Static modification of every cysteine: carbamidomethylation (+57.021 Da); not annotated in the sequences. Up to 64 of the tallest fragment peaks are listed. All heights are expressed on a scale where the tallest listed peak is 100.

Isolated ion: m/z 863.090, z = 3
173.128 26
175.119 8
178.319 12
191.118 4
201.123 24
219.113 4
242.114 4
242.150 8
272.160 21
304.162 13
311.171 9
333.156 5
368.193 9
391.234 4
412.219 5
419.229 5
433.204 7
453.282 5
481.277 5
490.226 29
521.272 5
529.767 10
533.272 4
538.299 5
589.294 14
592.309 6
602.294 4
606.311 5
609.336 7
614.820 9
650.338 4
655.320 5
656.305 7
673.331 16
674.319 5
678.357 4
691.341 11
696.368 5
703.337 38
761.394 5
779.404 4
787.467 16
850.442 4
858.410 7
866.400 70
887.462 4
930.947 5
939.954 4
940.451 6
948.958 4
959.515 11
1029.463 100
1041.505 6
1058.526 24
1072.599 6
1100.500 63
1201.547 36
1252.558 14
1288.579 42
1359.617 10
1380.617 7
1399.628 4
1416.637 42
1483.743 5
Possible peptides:
* TVAFNSAPVNGLGASTAYYNVGEER (99%)
Modifications: none; Elemental formula: C113H171N31O39; Bonds covered: 20 of 24; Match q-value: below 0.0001; Precursor neutral mass: 2586.248 Da; Order not shown by the fragments: T1-V2, S6-A7, P8-V9, N10-G11
Ions assigned:
175.119,y1
304.162,y2
433.204,y3
490.226,y4
589.294,y5
703.337,y6
866.400,y7
1029.463,y8
1100.500,y9
1201.547,y10
1288.579,y11
1359.617,y12
1416.637,y13
948.958,y18 2+
201.123,b2
272.160,b3
419.229,b4
533.272,b5
691.341,b7
887.462,b9
1058.526,b11
939.954,y18-H2O 2+
940.451,y18-NH3 2+
602.294,b6-H2O
673.331,b7-H2O
674.319,b7-NH3
1041.505,b11-NH3
173.128,a2
391.234,a4
191.118,AF-CO internal
219.113,AF internal
242.150,LGA internal
311.171,PVN internal
333.156,AFN internal
368.193,PVNG internal
481.277,PVNGL internal
538.299,PVNGLG internal

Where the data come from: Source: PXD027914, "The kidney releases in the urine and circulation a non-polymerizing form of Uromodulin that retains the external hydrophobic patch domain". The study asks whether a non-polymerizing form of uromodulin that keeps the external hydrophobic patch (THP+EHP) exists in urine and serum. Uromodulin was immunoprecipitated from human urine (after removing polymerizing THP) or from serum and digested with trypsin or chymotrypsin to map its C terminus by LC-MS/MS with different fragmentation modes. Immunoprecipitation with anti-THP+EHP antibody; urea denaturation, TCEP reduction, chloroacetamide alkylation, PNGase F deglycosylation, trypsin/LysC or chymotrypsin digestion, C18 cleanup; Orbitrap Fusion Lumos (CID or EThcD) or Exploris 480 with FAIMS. Experimental condition: organism: Homo sapiens; method: Orbitrap Fusion Lumos, trypsin digest, EThcD. The digestion used trypsin. Precursors were fragmented using HCD.